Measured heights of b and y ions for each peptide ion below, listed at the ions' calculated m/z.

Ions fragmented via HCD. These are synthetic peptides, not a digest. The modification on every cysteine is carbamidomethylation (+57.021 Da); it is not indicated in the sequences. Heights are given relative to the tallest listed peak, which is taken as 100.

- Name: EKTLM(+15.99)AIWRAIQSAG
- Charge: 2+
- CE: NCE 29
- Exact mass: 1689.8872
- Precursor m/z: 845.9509
mass;relative abundance;assignment
147.076;13;y2
258.145;26;b2
359.193;35;b3
362.167;35;y4
608.829;22;b10++
665.371;30;b11++
690.349;17;b6
702.389;39;y7
729.400;74;b12++
772.916;52;b13++
781.430;22;y14++
808.435;43;b14++
888.469;78;y8
1001.553;43;y9
1072.590;100;y10
1219.625;48;y11
1329.735;30;b11
1332.709;26;y12
1433.757;48;y13
$$$$

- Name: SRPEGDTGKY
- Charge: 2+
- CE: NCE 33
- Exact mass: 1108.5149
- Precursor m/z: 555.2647
mass;relative abundance;assignment
182.081;10;y1
244.140;12;b2
310.176;15;y2
367.198;5;y3
372.170;2;b7++
433.698;6;y8++
464.728;7;b9++
468.245;15;y4
470.236;8;b4
527.257;3;b5
640.294;2;y6
642.284;68;b6
743.332;28;b7
800.353;100;b8
866.389;8;y8
928.448;15;b9
$$$$

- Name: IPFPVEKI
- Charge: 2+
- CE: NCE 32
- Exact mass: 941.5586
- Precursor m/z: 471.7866
mass;relative abundance;assignment
132.102;6;y1
211.144;15;b2
260.197;14;y2
293.184;14;y5++
358.213;4;b3
366.718;3;y6++
389.239;14;y3
415.245;22;y7++
455.265;5;b4
488.308;5;y4
554.334;2;b5
585.361;100;y5
683.376;2;b6
732.429;23;y6
811.471;2;b7
829.482;20;y7
$$$$